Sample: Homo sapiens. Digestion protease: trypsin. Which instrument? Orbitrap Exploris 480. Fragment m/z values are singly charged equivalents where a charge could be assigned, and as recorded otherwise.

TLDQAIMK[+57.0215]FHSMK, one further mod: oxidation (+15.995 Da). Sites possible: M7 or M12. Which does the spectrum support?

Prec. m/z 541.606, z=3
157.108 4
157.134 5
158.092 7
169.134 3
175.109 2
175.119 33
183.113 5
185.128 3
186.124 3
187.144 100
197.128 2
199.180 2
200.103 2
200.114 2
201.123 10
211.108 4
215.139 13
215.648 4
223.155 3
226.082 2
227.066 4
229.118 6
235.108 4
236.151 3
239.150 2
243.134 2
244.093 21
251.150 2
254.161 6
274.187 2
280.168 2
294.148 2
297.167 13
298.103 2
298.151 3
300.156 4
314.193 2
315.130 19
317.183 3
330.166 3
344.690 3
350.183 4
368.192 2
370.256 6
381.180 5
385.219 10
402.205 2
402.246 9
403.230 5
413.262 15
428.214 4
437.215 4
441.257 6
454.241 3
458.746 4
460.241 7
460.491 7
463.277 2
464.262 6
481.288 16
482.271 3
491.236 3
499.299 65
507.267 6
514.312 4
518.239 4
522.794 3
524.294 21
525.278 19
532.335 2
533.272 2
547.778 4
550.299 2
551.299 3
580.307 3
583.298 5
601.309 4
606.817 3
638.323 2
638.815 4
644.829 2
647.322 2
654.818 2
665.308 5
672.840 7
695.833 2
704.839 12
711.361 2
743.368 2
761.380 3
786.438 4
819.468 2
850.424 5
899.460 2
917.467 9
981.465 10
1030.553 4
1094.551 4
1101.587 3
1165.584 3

The modified residue is M12: TLDQAIMK[+57.0215]FHSM[+15.9949]K. A fit to y3 at 381.180, y5 at 665.308 and y6 at 850.424 is obtained with M12 and not with M7.

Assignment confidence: 0.90
Marked peaks: a2 at 187.144; b2-H2O at 197.128; b2 at 215.139; y2 at 294.148; DQA internal at 315.130; y3-CH4SO at 317.183; b3 at 330.166; y3 at 381.180; LDQA internal at 428.214; y4-CH4SO at 454.241; y7^2 at 491.236; y4 at 518.239; y8^2 at 547.778; y9-CH4SO^2 at 551.299; y9^2 at 583.298; y5-CH4SO at 601.309; y10-H2O^2 at 638.323; y10-NH3^2 at 638.815; y10^2 at 647.322; y5 at 665.308; y11-CH4SO^2 at 672.840; y11-H2O^2 at 695.833; y11^2 at 704.839; y12^2 at 761.380; y6 at 850.424; y7-CH4SO at 917.467; y7 at 981.465; y8-CH4SO at 1030.553; y8 at 1094.551; y9-CH4SO at 1101.587; y9 at 1165.584